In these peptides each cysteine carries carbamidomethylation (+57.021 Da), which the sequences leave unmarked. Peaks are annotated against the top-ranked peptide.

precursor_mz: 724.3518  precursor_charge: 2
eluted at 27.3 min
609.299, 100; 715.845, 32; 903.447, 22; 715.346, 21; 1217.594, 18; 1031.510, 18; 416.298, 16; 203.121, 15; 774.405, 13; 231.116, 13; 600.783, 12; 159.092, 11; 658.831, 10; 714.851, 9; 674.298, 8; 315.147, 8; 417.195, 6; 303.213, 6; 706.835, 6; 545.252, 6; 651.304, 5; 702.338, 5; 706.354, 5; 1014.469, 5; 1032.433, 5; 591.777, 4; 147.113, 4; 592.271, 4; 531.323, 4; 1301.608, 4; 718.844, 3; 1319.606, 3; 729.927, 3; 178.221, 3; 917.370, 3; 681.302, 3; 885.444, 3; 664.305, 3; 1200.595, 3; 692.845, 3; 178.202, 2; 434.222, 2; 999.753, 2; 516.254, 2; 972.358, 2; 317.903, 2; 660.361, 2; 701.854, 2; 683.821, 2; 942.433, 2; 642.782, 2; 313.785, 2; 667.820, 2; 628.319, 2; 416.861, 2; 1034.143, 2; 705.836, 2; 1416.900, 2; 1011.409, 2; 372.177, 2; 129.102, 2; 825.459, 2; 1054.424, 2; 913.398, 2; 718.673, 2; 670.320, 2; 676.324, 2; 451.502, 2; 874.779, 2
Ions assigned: y1 = 147.11 | y2 = 303.21 | y3 = 416.30 | y4 = 531.32 | y5 = 660.36 | y6 = 774.41 | y7 = 903.45 | y8 = 1031.51 | y8^2 = 516.25 | y9 = 1217.59 | y9^2 = 609.30 | y10^2 = 658.83 | b2 = 231.12 | b3 = 417.20 | b4 = 545.25 | b5 = 674.30 | b7 = 917.37 | b10 = 1301.61 | b10^2 = 651.30 | y1-H2O = 129.10 | y7-H2O = 885.44 | y8-NH3 = 1014.47 | y9-NH3^2 = 600.78 | b10-NH3^2 = 642.78 | a2 = 203.12 | prec-H2O^2 = 715.35 | prec-NH3^2 = 715.85 | int WQ = 315.15 | imm W = 159.09
Best match: MVWQENEDLRK - high
PTMs: none | Theoretical neutral mass: 1446.6925 Da | Error: -2.4 ppm | Intensity explained: 77% | Bonds covered: 10 of 10 | Residues the ladder does not order: none

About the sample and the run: Recorded for this sample: run type: standard. Tandem mass spectra were obtained by HCD. The peptides are synthetic standards.